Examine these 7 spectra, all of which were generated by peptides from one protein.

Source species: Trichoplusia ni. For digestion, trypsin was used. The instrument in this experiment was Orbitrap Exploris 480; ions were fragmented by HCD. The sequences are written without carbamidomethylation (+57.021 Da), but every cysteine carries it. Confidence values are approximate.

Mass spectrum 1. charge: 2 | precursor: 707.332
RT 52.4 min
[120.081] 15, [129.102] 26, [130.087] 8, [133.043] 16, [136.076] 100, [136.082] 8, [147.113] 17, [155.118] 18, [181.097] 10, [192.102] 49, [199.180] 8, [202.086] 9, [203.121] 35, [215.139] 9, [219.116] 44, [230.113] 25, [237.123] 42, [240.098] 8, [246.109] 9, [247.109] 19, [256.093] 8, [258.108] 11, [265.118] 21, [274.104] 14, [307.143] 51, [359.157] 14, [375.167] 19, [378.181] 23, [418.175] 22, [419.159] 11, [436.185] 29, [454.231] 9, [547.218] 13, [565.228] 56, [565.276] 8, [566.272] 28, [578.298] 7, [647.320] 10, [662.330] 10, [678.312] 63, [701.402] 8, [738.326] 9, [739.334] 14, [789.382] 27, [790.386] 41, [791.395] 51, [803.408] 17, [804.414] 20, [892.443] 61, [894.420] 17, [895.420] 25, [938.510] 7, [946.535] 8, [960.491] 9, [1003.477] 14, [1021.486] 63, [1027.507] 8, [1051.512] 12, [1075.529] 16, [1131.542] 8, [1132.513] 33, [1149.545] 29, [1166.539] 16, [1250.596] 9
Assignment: YTQETLLEECK
Est. probability: 99%
Fragment ions: immonium Y 136.076, y5 678.312, y8 1021.486, y7 892.443, y4 565.228, y2 307.143, y6 791.395, a2 237.123, y9-NH3 1132.513, y3 436.185, y9 1149.545, y9-H2O 2+ 566.272, y1-H2O 129.102, int. TQ 230.113, y3-H2O 418.175, b2 265.118, b2-H2O 247.109, b3-H2O 375.167, y1 147.113, immonium C(cam) 133.043, int. TQE 359.157, y8-H2O 1003.477, y4-H2O 547.218, y3-NH3 419.159, int. QE 258.108, int. TL 215.139, y10 1250.596, y9-H2O 1131.542, y1-NH3 130.087, int. QE-H2O 240.098

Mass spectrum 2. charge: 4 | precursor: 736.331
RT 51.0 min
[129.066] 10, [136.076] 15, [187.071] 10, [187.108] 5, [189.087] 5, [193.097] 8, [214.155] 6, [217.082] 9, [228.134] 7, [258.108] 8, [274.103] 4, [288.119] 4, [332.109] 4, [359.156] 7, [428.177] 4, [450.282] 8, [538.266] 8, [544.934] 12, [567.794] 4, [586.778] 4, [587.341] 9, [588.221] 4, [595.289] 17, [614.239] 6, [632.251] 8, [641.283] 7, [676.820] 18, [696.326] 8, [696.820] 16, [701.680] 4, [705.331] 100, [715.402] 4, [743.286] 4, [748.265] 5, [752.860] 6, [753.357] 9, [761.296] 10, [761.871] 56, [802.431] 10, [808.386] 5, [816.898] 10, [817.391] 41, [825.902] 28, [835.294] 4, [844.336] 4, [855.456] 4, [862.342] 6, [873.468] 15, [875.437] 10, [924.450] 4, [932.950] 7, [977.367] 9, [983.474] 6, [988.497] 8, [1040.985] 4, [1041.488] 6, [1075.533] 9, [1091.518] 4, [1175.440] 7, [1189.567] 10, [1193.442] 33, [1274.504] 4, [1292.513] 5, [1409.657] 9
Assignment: AGETSGEETDTDVQLGYNSDASQHRFK
Est. probability: 99%
Fragment ions: y12 2+ 705.331, y13 2+ 761.871, y14-NH3 2+ 817.391, b12 1193.442, y14 2+ 825.902, y11 2+ 676.820, y10 2+ 595.289, y12-NH3 2+ 696.820, immonium Y 136.076, y7 873.468, y6 802.431, y14-H2O 2+ 816.898, b2 129.066, int. GE 187.071, y15 2+ 875.437, b8 761.296, y10 1189.567, int. TD 217.082, y9 1075.533, y4 587.341, y13-NH3 2+ 753.357, b10 977.367, y12 1409.657, y12-H2O 2+ 696.326, y9 2+ 538.266, y3 450.282, b3 258.108, y8 988.497, b7 632.251, y16 2+ 932.950, b12-H2O 1175.440, int. VQ 228.134, b4 359.156, y17 2+ 983.474, y18 2+ iso1 1041.488, b7-H2O 614.239, b9 862.342, int. TS 189.087, b13 1292.513, b5-H2O 428.177, int. DTD 332.109, y5 715.402, y18 2+ 1040.985, int. GET 288.119, b8-H2O 743.286, y19 2+ 1091.518, int. SGE 274.103, b9-H2O 844.336, y10-NH3 2+ 586.778, b13-H2O 1274.504, y7-H2O 855.456

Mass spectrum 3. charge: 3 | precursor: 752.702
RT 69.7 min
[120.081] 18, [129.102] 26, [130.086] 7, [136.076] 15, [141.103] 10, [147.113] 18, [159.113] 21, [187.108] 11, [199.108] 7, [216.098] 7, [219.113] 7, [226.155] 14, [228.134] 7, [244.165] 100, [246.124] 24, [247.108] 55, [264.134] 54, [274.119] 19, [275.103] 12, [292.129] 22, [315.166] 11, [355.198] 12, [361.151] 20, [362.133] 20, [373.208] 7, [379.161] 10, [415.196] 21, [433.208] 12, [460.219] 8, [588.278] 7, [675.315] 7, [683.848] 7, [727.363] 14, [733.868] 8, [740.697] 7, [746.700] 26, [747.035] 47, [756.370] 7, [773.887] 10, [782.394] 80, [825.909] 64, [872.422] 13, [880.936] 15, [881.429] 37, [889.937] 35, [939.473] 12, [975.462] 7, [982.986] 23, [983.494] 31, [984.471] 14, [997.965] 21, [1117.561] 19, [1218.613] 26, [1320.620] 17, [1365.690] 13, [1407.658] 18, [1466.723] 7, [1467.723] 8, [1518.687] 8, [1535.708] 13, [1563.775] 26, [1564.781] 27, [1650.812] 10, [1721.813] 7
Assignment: QYSVQSPTFTSFRPQEEPK
Est. probability: 99%
Fragment ions: y2 244.165, y13 2+ 782.394, y14 2+ 825.909, a2 264.134, precursor-H2O 3+ iso1 747.035, y15-NH3 2+ 881.429, y15 2+ 889.937, y17 2+ iso1 983.494, y13 iso1 1564.781, y1-H2O 129.102, y13 1563.775, precursor-H2O 3+ 746.700, y10 1218.613, y17 2+ 982.986, b2 292.129, b17-H2O 2+ 997.965, b3-H2O 361.151, b3-NH3 362.133, y9 1117.561, b2-H2O 274.119, y1 147.113, immonium F 120.081, immonium Y 136.076, y15-H2O 2+ 880.936, y2-H2O 226.155, y6 727.363, y11 1365.690, y16 2+ 939.473, b2-NH3 275.103, int. SPTF 433.208, y3-H2O 355.198, y3 2+ 187.108, int. SVQ 315.166, y13-NH3 2+ 773.887, y14 1650.812, b3 379.161, b4-H2O 460.219, y12 iso1 1467.723, y12 2+ 733.868, int. QS 216.098, int. VQ 228.134, y12 1466.723, y3 373.208, b5-H2O 588.278, b6-H2O 675.315, y1-NH3 130.086, int. PT 199.108, b13-H2O 2+ 756.370

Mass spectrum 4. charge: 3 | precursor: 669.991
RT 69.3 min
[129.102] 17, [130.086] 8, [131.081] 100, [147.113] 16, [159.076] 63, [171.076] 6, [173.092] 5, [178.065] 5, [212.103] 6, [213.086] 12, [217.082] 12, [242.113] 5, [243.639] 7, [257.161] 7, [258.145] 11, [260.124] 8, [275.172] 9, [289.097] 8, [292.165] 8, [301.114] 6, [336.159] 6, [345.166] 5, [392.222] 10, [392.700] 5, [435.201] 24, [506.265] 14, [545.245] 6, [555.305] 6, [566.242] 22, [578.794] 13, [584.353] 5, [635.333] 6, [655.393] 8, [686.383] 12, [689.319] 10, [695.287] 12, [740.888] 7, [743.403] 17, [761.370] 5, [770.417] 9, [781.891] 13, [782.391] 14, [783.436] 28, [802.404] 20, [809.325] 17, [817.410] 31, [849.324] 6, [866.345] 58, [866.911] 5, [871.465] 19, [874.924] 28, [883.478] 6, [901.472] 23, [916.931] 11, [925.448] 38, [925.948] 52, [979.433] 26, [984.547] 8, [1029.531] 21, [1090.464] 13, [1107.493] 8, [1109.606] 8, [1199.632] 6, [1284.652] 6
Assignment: SATDASRLVQLGNEMCQK
Est. probability: 99%
Fragment ions: a2 131.081, b2 159.076, y7 866.345, y16 2+ iso1 925.948, y16 2+ 925.448, y14 2+ 817.410, y15 2+ 874.924, y8 979.433, y3 435.201, b9 901.472, y4 566.242, b10 1029.531, b8 802.404, y1-H2O 129.102, y6 809.325, y1 147.113, y13 2+ iso1 782.391, b10-H2O 2+ 506.265, y13 2+ 781.891, y9-NH3 1090.464, int. TD 217.082, y5 695.287, y2-NH3 258.145, y16-NH3 2+ 916.931, b7 689.319, y2 275.172, y1-NH3 130.086, y9 1107.493, b3 260.124, int. CQ 289.097, y2-H2O 257.161, y9-H2O 2+ 545.245, b7-H2O 2+ 336.159, b12 1199.632, y7-NH3 849.324, int. GNE 301.114, b7 2+ 345.166, b8-H2O 2+ 392.700, int. AT 173.092, b3-H2O 242.113

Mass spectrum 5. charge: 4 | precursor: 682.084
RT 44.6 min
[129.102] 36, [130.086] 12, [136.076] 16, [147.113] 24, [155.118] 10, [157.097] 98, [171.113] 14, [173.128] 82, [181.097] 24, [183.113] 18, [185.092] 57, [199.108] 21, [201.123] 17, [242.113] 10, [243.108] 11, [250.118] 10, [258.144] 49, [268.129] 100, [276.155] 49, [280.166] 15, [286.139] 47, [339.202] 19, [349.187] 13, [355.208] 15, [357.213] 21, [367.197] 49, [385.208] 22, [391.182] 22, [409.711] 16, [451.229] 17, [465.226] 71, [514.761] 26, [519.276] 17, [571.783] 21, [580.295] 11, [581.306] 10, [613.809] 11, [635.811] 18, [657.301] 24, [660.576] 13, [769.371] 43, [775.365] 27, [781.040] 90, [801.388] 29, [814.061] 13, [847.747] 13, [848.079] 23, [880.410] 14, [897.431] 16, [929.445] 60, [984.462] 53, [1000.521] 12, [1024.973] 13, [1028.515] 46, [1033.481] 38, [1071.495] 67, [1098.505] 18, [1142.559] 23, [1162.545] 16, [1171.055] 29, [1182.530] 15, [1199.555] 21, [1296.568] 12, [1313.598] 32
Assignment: SPTVPTRPEGYQVNQSSQSYKDEK
Est. probability: 99%
Fragment ions: b3-H2O 268.129, a2 157.097, y20 3+ 781.040, int. TV-CO 173.128, y9 1071.495, b2 185.092, y8 984.462, a3 258.144, y2 276.155, b4-H2O 367.197, b3 286.139, y6 769.371, y1-H2O 129.102, y11 1313.598, y20 2+ 1171.055, y11 2+ 657.301, int. PT-H2O 181.097, y1 147.113, y22 3+ iso1 848.079, b4 385.208, y3 391.182, a4 357.213, int. PT 199.108, y10 1199.555, int. TV-H2O 183.113, y4 519.276, int. TV 201.123, immonium Y 136.076, y7 897.431, y20-NH3 2+ 1162.545, int. PTR 355.208, y10-NH3 1182.530, y7-NH3 880.410, int. PT-CO 171.113, y21 3+ 814.061, y22 3+ 847.747, y1-NH3 130.086, y11-NH3 1296.568, int. NQ 243.108, int. PTRPE 581.306

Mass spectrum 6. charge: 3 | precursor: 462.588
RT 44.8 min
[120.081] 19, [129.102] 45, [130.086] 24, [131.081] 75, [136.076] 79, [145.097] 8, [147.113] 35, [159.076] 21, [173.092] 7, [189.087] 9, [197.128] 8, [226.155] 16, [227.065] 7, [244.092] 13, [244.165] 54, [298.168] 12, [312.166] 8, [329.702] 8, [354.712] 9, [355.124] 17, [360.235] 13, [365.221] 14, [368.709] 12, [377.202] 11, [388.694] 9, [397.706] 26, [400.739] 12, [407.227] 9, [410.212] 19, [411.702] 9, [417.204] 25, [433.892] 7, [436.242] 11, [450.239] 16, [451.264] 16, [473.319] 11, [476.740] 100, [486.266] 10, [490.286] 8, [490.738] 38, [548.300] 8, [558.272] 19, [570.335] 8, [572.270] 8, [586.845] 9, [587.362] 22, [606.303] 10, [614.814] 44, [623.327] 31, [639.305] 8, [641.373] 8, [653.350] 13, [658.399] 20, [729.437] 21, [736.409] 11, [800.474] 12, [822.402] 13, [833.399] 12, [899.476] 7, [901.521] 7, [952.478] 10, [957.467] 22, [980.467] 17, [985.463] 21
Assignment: QDQLTAAANLGRK
Est. probability: 99%
Fragment ions: y1-H2O 129.102, y1 147.113, y1-NH3 130.086, y5 587.362, y7 729.437, y6 658.399, b3-NH3 355.124, y9 2+ 451.264, y7 2+ 365.221, b2 244.092, y3 360.235, y8 800.474, y8 2+ 400.739, y4 473.319, b6-H2O 639.305, y6 2+ 329.702, y5-NH3 570.335, y6-NH3 641.373, b2-NH3 227.065, y9 901.521

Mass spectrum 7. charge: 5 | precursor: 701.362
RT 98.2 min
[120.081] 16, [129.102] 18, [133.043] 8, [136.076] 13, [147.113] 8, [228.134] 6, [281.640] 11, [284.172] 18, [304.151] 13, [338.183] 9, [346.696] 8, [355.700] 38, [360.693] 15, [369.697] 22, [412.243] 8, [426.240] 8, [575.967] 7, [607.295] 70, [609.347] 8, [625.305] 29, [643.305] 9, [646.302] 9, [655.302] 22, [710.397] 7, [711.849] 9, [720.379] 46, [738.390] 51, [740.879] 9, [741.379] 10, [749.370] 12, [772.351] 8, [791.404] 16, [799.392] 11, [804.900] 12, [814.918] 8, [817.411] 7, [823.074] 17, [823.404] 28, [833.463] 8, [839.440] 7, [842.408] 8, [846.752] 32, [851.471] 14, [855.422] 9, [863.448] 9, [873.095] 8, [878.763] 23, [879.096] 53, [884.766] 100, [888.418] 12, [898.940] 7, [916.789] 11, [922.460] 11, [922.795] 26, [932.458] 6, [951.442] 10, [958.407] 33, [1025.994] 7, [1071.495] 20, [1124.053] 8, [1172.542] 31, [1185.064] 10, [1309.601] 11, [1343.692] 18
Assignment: EPRQNLLNAASRVGEASTSVLHTIGEETEEHK
Est. probability: 90%
Fragment ions: y25 3+ 884.766, b5-H2O 607.295, b6 738.390, b6-H2O 720.379, y8 958.407, y24 3+ 846.752, y10 1172.542, b5 625.305, y23 3+ iso1 823.404, y26 3+ iso1 922.795, y11 2+ 655.302, b6 2+ 369.697, y9 1071.495, y1-H2O 129.102, y2 284.172, y23 3+ 823.074, b6-H2O 2+ 360.693, b7 851.471, b5-H2O 2+ 304.151, y14 2+ 804.900, y11 1309.601, y26 3+ 922.460, y22 3+ 799.392, y12 2+ 711.849, y11-H2O 2+ 646.302, y5 643.305, y15 2+ 855.422, y1 147.113, int. PRQNL 609.347, b7 2+ 426.240, y6 772.351, b7-H2O 833.463, y16 2+ 898.940, a6 710.397, int. NL 228.134

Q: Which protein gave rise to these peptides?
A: Talin-1 isoform X1 (LOC113499982, A0A7E5W6Y1).